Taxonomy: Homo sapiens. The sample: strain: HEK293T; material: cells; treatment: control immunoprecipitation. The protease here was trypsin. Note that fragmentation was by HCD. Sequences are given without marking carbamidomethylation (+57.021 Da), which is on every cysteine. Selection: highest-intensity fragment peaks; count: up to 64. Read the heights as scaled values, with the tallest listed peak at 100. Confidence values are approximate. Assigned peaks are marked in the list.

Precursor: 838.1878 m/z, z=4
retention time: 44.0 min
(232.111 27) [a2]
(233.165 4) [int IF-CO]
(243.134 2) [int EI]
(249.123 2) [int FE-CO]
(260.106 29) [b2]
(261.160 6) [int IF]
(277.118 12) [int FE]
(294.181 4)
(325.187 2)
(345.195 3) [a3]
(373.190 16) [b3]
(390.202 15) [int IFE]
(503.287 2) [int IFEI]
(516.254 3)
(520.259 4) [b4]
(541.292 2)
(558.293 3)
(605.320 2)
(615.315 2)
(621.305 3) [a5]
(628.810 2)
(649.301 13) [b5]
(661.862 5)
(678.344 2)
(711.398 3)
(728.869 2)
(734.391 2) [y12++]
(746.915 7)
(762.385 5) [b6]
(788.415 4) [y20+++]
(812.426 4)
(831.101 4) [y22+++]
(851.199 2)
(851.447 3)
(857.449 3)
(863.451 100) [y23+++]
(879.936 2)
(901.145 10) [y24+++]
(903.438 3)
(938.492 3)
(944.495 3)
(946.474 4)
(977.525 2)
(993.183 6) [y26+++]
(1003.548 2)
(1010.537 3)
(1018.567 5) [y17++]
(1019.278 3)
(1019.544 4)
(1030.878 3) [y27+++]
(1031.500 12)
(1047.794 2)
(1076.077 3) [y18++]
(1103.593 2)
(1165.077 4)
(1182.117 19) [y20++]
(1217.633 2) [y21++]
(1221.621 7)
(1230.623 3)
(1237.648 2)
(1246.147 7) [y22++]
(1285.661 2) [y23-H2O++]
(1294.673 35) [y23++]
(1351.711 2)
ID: CVIFEIPGAPDDEAVRIFLEFERVESAIK
Est. probability: 0.90
PTMs: only the fixed ones | Chemical formula: C152H237N37O46S | Theoretical neutral mass: 3348.7064 Da | Error: +4.7 ppm | Bond coverage: 11 of 28 | Protein match: Splicing factor 45 (RBM17, Q96I25) | Position in protein: 339-367 | Organism: Homo sapiens | Measured neutral mass: 3348.722 Da | Stretches of unproven order: C1-V2, P10-D11, E13-I17, F18-K29